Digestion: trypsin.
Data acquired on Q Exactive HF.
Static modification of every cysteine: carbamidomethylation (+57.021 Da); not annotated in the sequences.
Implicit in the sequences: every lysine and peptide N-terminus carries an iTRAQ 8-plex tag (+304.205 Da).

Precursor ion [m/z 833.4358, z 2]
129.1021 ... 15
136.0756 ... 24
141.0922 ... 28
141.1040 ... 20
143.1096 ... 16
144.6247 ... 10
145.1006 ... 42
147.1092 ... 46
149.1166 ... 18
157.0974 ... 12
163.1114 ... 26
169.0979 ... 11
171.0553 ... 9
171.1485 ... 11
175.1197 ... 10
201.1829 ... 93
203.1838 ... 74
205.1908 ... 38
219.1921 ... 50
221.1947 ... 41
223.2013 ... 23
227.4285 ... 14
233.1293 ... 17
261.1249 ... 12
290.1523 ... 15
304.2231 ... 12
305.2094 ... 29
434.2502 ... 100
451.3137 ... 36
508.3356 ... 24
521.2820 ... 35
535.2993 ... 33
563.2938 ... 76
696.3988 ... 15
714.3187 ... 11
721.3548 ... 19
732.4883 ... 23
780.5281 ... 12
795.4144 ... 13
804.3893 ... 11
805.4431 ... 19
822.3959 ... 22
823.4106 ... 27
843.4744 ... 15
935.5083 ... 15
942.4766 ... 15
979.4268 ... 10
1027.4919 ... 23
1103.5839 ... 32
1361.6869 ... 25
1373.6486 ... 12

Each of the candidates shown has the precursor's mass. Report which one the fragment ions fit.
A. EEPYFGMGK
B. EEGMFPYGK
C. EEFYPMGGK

Best fit: A
Matching b and y ions: 9 for A, 5 for B and 6 for C.

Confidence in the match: almost certain
Fragment ions: immonium Y = 136.0756; tag ion = 305.2094; b1 = 434.2502; y1 = 451.3137; y2 = 508.3356; a2 = 535.2993; b2 = 563.2938; y4 = 696.3988; a4 = 795.4144; b4 = 823.4106; y5 = 843.4744; b6 = 1027.4919; y7 = 1103.5839